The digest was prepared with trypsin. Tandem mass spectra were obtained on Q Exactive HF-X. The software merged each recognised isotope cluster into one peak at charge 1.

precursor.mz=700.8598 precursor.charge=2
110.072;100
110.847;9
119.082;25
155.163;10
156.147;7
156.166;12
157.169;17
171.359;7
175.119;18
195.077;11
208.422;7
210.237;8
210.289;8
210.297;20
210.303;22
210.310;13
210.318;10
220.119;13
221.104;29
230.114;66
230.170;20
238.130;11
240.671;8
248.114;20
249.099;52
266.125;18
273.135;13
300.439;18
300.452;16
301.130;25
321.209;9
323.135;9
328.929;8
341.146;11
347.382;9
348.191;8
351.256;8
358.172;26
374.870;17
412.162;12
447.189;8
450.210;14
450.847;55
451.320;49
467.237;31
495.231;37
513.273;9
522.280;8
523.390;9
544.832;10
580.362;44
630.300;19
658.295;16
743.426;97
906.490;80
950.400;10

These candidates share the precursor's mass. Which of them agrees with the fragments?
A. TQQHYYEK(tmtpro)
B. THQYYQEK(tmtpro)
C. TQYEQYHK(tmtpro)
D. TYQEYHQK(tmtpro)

Answer: A

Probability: 99%
Fragment assignments: 451.320 y1 | 580.362 y2 | 743.426 y3 | 906.490 y4 | 522.280 y5++ | 230.114 b2 | 358.172 b3 | 495.231 b4 | 658.295 b5 | 950.400 b7 | 513.273 y5-H2O++ | 341.146 b3-NH3 | 467.237 a4 | 630.300 a5 | 238.130 internal QH-CO | 266.125 internal QH | 273.135 internal HY-CO | 301.130 internal HY | 110.072 H immonium